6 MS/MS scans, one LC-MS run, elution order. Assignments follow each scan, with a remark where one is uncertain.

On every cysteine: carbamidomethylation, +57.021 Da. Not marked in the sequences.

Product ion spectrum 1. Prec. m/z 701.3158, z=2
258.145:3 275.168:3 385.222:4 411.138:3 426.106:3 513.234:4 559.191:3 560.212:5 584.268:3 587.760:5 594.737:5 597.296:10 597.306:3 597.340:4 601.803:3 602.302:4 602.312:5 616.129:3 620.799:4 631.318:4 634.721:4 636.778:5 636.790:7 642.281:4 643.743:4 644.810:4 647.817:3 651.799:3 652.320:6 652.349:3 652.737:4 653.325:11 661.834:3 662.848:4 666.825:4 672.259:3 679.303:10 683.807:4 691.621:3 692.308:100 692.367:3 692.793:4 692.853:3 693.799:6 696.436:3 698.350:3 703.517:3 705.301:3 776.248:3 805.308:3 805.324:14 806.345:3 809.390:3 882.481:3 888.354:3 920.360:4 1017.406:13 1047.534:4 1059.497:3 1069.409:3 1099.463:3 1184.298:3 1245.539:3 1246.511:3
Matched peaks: 805.324 -> y6+, 920.360 -> y7+ +D, 1017.406 -> y8+ +P, 636.790 -> y10++ +VR, 385.222 -> b3+ +EVR, 597.296 -> b5+ +PD, 698.350 -> b6+ +T, 559.191 -> y4-NH3+, 809.390 -> b7-NH3+, 652.320 -> prec-H3PO4++, 692.308 -> prec-H2O++, 692.793 -> prec-NH3++
Candidates:
1. EVRPDTQY[+79.9663]TGR, secure, 98%
Bond coverage: 5 of 10

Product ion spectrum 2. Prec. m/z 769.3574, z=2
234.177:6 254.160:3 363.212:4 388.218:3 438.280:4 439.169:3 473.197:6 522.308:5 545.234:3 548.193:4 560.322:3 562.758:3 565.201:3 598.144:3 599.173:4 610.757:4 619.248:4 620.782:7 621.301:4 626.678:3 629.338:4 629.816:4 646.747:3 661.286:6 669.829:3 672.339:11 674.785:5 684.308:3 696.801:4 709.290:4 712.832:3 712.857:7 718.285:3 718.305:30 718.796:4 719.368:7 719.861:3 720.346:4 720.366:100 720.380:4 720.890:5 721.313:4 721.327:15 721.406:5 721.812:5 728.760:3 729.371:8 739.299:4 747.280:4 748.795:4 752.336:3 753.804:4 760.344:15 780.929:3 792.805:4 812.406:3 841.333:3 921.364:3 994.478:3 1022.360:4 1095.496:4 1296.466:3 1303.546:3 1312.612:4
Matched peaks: 841.333 -> y7+, 254.160 -> b2+ +RP, 629.338 -> y6-H3PO4+, 709.290 -> y6-H2O+, 994.478 -> b10-H3PO4+, 1303.546 -> b12-NH3+, 720.366 -> prec-H3PO4++, 760.344 -> prec-H2O++
Candidates:
1. RPGVTGENS[+79.9663]NEVAK, favoured, 75%
2. RPGVT[+79.9663]GENSNEVAK, outside chance, 15%

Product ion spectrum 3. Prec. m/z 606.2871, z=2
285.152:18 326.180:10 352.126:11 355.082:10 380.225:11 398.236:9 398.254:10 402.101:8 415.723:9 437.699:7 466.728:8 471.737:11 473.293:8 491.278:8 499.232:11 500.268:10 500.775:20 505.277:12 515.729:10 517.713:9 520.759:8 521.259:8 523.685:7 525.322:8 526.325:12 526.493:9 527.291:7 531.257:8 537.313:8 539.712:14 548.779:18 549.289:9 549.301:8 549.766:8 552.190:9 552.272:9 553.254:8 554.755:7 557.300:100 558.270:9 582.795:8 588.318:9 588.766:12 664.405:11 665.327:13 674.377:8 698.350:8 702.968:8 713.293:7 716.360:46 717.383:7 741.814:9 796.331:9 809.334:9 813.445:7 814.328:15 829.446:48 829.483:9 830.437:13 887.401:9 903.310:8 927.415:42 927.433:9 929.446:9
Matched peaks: 814.328 -> y6+, 927.415 -> y7+ +L, 520.759 -> y8++ +I, 285.152 -> b3+ +NGI, 398.236 -> b4+ +L, 527.291 -> b5+ +E, 716.360 -> y6-H3PO4+, 796.331 -> y6-H2O+, 829.446 -> y7-H3PO4+, 500.268 -> y9-H3PO4++, 380.225 -> b4-H2O+, 557.300 -> prec-H3PO4++, 521.259 -> y8++ isotope
Candidates:
1. NGILEDS[+79.9663]QKK, secure, 99%
Bond coverage: 4 of 9
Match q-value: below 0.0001

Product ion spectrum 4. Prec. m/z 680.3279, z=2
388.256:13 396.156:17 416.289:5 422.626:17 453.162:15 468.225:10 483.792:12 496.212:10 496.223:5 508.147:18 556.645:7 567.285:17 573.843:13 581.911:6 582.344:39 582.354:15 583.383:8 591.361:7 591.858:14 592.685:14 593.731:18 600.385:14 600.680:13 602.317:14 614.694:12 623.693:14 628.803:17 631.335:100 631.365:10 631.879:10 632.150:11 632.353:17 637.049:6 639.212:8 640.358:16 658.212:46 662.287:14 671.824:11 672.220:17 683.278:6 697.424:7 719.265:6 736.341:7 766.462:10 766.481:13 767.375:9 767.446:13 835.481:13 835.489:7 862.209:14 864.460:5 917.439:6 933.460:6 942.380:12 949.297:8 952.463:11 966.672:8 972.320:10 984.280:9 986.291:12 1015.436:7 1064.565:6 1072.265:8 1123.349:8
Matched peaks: 600.385 -> y5+, 767.375 -> y6+ +S[+79.9663], 1064.565 -> y9+ +LSP, 496.212 -> b4+, 766.462 -> y7-H3PO4+, 933.460 -> y8-H2O+, 483.792 -> y9-H3PO4++, 662.287 -> b6-H3PO4+, 468.225 -> a4+, 631.335 -> prec-H3PO4++, 671.824 -> prec-NH3++
Candidates:
1. S[+79.9663]KLSPS[+79.9663]PSLRK, favoured, 70%
2. SKLS[+79.9663]PS[+79.9663]PSLRK, outside chance, 10%
3. S[+79.9663]KLS[+79.9663]PSPSLRK, outside chance, 5%

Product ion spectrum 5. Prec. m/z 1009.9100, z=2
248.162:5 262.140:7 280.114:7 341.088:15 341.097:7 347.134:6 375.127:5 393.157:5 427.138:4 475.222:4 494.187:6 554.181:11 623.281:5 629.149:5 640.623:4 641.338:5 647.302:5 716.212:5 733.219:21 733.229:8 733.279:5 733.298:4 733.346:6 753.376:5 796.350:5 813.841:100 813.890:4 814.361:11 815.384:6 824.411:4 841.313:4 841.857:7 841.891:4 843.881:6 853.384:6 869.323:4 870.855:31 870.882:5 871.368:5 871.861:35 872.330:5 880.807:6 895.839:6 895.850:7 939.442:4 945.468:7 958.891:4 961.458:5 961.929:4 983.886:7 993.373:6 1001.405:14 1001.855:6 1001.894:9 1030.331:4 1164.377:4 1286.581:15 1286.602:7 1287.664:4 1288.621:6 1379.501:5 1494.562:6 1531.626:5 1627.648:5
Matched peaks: 262.140 -> y2+ +DK, 753.376 -> y6+, 824.411 -> y7+ +A, 939.442 -> y8+ +D, 1286.581 -> y11+ +PYS, 813.841 -> y13++ +PY[+79.9663], 870.855 -> y14++ +N, 733.219 -> b5+, 1379.501 -> b11+, 375.127 -> b3-H2O+, 494.187 -> internal NTYD, 647.302 -> internal PYSDAI
Candidates:
1. DYNPY[+79.9663]PYSDAINTYDK, secure, 99%
Bond coverage: 8 of 15

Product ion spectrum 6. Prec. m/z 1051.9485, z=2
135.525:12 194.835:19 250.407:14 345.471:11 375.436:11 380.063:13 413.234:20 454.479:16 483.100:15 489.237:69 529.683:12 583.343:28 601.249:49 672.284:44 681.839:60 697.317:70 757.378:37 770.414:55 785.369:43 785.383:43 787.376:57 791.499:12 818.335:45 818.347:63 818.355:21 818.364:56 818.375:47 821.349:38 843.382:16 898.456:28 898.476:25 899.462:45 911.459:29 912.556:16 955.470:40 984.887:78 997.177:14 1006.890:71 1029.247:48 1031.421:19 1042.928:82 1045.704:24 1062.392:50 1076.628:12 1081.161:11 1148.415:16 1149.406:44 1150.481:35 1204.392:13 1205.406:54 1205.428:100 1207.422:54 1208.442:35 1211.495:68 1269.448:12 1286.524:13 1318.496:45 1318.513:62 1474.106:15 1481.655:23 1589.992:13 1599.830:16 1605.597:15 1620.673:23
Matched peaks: 818.347 -> y7+, 1148.415 -> y9+ +SY[+79.9663], 1205.428 -> y10+ +G, 1318.513 -> y11+ +L, 601.249 -> b5+, 672.284 -> b6+ +A, 785.369 -> b7+ +L, 898.456 -> b8+ +L, 955.470 -> b9+ +G, 1481.655 -> b13+, 757.378 -> a7+, 1042.928 -> prec-H2O++
Candidates:
1. LDQEDALLGSY[+79.9663]PVDDGCR, probable, 90%
Bond coverage: 7 of 17

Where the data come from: The sample was sourced from Homo sapiens. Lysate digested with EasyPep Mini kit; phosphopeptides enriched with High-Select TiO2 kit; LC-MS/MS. Sample conditions: strain: HEK293T; material: cell lysate; extract: TiO2 phosphopeptide enrichment. The digest was prepared with trypsin.